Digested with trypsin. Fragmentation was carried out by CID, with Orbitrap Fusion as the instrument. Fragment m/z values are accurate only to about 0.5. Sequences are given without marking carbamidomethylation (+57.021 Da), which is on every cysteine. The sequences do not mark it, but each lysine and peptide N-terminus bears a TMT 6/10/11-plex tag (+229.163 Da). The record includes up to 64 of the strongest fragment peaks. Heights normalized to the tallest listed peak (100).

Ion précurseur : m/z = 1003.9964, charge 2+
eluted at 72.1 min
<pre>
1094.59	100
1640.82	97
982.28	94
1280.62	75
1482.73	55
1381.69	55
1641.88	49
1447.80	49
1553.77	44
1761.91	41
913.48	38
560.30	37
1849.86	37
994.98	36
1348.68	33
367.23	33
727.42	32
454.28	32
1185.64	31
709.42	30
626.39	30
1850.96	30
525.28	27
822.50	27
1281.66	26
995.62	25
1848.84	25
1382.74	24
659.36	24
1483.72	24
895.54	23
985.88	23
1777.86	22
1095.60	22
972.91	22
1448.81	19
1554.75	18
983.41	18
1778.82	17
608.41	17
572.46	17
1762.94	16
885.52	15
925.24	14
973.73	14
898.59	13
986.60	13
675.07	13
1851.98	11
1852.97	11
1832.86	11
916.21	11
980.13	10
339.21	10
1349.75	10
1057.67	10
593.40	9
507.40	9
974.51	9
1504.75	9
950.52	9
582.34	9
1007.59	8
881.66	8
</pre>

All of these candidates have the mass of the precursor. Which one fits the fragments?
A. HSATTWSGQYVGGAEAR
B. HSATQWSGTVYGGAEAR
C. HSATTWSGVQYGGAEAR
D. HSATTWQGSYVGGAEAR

HSATTWSGQYVGGAEAR, listed as A.

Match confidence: 0.99
Annotated peaks: 560.30 y6+; 659.36 y7+; 822.50 y8+; 950.52 y9+; 1007.59 y10+; 1094.59 y11+; 1280.62 y12+; 1381.69 y13+; 1482.73 y14+; 1553.77 y15+; 1640.82 y16+; 367.23 b1+; 454.28 b2+; 525.28 b3+; 626.39 b4+; 727.42 b5+; 913.48 b6+; 1057.67 b8+; 1185.64 b9+; 593.40 b9++; 1348.68 b10+; 675.07 b10++; 1447.80 b11+; 1504.75 b12+; 1761.91 b15+; 881.66 b15++; 1832.86 b16+; 507.40 b3-H2O+; 608.41 b4-H2O+; 709.42 b5-H2O+; 895.54 b6-H2O+; 339.21 a1+; 885.52 a6+; 994.98 p-H2O++; 1095.60 y11+ M+1; 1281.66 y12+ M+1; 1349.75 b10+ M+1; 1382.74 y13+ M+1; 1448.81 b11+ M+1; 1483.72 y14+ M+1; 1554.75 y15+ M+1; 1641.88 y16+ M+1; 1762.94 b15+ M+1